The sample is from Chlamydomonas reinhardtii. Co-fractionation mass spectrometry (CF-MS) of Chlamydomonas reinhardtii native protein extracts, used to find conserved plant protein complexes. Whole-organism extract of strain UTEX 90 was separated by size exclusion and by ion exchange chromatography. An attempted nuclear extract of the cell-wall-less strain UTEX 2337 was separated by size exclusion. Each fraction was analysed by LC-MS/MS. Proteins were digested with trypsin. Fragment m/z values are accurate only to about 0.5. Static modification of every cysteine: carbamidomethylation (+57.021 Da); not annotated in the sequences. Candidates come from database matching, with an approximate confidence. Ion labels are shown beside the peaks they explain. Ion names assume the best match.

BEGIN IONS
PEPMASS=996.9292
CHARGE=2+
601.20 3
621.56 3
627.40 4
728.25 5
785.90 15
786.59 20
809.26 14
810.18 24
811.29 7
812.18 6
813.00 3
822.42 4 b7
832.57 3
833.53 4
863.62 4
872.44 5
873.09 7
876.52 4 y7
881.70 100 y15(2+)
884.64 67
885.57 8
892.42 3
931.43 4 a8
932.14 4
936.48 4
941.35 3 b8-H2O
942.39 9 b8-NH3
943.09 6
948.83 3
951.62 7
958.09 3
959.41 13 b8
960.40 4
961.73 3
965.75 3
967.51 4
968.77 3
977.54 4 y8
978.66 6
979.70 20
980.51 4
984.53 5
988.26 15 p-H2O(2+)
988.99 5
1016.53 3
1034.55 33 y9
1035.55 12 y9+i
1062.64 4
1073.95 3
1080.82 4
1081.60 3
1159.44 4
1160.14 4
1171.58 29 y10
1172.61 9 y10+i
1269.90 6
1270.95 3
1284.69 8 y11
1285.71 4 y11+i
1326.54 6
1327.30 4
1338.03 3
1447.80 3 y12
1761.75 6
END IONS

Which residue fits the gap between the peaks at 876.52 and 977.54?
With a residue mass of 101.05, threonine (T) matches the gap of 101.02.

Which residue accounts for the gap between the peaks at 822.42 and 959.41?
Gap: 136.99 | Match: histidine (H) | Residue mass: 137.06

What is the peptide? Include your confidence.
CAPGCYLHGTCNQELGR (high, 99%)

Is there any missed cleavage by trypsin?
Zero missed sites.